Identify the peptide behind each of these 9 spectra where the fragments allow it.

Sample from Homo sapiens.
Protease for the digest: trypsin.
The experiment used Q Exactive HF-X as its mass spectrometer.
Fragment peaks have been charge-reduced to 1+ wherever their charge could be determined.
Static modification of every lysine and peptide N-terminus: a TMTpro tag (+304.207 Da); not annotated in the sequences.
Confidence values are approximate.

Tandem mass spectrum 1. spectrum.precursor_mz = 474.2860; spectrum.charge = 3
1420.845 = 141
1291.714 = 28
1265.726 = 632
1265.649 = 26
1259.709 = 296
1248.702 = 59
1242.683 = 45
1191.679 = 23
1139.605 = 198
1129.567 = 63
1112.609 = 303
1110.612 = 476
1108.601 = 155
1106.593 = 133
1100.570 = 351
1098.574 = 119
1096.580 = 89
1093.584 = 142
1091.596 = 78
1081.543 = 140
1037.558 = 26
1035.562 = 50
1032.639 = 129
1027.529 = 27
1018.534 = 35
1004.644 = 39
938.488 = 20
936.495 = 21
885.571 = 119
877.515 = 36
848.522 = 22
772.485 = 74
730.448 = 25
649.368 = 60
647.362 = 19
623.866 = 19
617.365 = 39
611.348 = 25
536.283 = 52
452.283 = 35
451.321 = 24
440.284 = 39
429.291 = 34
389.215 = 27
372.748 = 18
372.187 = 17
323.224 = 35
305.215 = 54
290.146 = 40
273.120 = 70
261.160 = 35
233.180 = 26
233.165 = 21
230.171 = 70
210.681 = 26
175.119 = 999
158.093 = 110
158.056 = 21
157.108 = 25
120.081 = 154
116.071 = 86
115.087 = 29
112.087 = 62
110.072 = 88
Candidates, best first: no reliable match

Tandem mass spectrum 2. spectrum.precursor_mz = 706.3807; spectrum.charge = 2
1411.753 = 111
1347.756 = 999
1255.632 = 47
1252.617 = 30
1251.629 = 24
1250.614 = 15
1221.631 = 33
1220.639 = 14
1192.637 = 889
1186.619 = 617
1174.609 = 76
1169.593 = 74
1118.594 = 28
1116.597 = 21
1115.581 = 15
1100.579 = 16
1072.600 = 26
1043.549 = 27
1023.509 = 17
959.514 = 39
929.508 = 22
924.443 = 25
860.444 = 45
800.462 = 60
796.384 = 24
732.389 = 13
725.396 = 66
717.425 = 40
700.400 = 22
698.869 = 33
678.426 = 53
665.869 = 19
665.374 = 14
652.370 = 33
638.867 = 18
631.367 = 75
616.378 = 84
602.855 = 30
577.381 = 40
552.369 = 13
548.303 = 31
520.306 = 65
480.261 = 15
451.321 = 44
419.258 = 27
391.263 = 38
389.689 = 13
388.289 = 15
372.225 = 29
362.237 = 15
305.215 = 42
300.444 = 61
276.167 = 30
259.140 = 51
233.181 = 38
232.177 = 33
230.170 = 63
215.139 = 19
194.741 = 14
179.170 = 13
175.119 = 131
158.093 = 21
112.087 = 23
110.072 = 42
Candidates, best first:
1. NEM(ox)TQVITR 90%
Elemental formula: C52[13C]7H103N15[15N]2O20S
Error: +0.5 ppm
Cleavages seen: 8 of 8
Source protein: Tripartite motif-containing protein 55 (TRIM55, Q9BYV6)
Organism: Homo sapiens
Assigned peaks:
ion	m/z
y1	175.119
y2	276.167
y5	616.378
y6	717.425
b1	419.258
b2	548.303
b4	796.384
b5	924.443
b6	1023.509
y1-NH3	158.093
y2-NH3	259.140
y3-NH3	372.225
y6-NH3	700.400
y7-CH4SO	800.462
y8-CH4SO	929.508
b4-CH4SO	732.389
b5-CH4SO	860.444
b6-CH4SO	959.514
b7-CH4SO	1072.600
b7-H2O	1118.594
a1	391.263
a2	520.306
precursor	1411.753
Imm-R-NH3	112.087
tag ion	305.215

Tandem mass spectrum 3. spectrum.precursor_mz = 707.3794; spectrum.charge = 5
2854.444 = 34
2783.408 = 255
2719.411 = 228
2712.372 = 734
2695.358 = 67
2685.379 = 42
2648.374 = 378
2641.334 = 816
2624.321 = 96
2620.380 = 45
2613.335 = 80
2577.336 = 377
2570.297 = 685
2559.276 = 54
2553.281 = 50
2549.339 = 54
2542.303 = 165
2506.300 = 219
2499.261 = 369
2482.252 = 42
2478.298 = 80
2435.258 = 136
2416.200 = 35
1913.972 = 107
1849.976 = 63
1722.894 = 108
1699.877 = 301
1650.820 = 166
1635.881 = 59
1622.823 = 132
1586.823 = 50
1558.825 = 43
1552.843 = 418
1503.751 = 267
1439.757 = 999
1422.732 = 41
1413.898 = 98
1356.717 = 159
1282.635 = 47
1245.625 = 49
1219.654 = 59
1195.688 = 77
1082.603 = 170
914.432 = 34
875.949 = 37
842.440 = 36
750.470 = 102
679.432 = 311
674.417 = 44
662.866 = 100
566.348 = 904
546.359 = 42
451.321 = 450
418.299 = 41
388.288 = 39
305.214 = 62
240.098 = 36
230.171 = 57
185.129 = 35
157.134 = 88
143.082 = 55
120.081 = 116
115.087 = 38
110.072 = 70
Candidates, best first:
1. HRLQNEIEDLM(ox)VDVERSNAAAAALDK 98%
Elemental formula: C137[13C]14H252N40[15N]4O50S
Error: +0.2 ppm
Cleavages seen: 15 of 25
Assigned peaks:
ion	m/z
y1	451.321
y2	566.348
y3	679.432
y4	750.470
b6	1082.603
b7	1195.688
b8²⁺	662.866
b9	1439.757
b10	1552.843
b11	1699.877
b13	1913.972
b18	2499.261
b19	2570.297
b20	2641.334
b21	2712.372
b22	2783.408
b23	2854.444
b9-NH3	1422.732
b11-CH4SO	1635.881
b13-CH4SO	1849.976
b18-CH4SO	2435.258
b18-NH3	2482.252
b19-CH4SO	2506.300
b19-NH3	2553.281
b20-CH4SO	2577.336
b20-NH3	2624.321
b21-CH4SO	2648.374
b21-NH3	2695.358
b22-CH4SO	2719.411
a19	2542.303
a20	2613.335
internal AA-CO	115.087
internal AA	143.082
internal AL-CO	157.134
internal AL	185.129
Imm-H	110.072
tag ion	305.214

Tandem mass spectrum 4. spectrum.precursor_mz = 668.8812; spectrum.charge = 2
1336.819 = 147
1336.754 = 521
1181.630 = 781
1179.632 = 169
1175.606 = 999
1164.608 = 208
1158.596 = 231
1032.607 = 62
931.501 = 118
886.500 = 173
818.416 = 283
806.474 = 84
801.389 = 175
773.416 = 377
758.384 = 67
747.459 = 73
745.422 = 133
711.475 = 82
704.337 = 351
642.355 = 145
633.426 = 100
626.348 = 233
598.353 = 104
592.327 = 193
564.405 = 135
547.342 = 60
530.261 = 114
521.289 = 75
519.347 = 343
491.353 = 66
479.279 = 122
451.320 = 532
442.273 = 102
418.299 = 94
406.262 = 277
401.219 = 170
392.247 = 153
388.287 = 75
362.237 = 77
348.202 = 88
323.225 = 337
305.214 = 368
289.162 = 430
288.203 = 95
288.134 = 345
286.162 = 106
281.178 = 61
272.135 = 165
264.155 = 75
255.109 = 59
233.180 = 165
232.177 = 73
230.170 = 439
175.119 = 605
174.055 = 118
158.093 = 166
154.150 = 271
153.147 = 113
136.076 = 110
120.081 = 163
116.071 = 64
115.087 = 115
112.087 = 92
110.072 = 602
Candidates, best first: none found

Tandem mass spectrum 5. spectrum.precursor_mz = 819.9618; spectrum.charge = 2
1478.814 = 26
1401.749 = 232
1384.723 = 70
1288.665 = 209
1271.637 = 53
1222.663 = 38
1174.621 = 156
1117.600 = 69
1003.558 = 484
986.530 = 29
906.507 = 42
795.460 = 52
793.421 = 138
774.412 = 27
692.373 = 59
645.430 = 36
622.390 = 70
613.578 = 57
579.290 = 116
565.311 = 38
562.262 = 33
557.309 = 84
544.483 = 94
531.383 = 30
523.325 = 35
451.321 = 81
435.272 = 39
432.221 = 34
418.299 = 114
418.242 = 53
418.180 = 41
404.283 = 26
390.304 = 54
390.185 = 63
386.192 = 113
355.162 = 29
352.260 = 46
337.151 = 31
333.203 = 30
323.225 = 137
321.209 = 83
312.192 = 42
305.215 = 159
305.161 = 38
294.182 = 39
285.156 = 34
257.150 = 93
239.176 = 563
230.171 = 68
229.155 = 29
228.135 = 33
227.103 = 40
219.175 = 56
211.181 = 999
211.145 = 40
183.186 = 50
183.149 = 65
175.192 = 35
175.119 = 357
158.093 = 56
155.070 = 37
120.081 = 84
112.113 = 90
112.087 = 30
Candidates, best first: no peptide assigned

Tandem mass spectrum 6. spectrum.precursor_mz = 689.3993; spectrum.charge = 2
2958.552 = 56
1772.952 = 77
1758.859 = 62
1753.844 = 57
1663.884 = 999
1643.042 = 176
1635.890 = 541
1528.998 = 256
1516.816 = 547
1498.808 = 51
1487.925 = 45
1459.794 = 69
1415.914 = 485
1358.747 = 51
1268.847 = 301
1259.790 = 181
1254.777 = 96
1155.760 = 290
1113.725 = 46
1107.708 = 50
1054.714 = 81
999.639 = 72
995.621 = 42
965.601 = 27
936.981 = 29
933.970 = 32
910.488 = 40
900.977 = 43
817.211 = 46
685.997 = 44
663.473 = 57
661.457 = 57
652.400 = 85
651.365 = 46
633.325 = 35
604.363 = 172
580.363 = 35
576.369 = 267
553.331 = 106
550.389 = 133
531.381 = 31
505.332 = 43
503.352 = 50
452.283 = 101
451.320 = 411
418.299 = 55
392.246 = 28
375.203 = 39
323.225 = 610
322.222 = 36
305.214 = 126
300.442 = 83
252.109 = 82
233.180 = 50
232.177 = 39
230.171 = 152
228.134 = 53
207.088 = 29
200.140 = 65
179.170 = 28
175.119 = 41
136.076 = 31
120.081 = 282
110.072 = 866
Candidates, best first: no confident match

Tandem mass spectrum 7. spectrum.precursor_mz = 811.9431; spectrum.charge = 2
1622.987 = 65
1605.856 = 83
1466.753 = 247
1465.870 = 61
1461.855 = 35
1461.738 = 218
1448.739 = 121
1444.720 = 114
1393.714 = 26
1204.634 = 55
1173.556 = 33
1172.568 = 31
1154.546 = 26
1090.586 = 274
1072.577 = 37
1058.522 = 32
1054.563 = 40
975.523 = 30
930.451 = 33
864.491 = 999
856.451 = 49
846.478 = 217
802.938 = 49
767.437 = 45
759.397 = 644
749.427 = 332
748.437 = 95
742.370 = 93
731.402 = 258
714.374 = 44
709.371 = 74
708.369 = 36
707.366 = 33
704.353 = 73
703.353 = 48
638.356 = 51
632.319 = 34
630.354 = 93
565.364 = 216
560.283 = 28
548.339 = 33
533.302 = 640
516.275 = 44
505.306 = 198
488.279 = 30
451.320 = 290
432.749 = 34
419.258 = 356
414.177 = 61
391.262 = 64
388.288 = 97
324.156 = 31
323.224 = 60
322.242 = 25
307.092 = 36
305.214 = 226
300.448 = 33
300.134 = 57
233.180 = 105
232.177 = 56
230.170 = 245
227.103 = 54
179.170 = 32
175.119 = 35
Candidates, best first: unknown

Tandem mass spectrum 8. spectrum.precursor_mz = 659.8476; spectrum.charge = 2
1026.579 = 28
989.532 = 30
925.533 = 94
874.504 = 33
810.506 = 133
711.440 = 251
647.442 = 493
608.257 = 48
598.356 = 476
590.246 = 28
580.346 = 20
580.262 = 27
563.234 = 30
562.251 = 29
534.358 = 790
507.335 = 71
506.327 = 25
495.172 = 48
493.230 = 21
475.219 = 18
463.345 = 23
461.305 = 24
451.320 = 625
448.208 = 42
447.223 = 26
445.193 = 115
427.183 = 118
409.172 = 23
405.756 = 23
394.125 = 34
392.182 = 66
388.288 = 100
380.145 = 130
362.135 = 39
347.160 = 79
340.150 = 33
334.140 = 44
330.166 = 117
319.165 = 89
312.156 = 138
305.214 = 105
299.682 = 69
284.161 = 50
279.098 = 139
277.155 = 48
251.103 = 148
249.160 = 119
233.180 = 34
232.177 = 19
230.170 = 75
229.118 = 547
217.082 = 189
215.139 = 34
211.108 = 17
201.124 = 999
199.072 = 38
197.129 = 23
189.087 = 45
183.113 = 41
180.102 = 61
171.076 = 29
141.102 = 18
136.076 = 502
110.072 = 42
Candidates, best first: not identified

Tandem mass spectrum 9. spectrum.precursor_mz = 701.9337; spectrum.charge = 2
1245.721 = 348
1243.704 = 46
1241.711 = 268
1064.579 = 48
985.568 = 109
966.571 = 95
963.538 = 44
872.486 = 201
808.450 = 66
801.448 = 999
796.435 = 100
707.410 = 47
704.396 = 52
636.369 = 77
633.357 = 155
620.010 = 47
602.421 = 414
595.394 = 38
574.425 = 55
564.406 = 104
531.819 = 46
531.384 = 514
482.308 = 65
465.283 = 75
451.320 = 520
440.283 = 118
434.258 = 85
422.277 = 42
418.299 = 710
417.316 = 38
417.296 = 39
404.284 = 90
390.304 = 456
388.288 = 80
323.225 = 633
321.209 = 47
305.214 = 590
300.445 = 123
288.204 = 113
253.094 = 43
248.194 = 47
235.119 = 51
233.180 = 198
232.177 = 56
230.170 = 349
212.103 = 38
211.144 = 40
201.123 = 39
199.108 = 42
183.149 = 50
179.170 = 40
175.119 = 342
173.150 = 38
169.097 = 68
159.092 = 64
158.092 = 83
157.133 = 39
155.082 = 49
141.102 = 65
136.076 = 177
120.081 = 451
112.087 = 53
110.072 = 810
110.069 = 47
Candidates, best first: no peptide assigned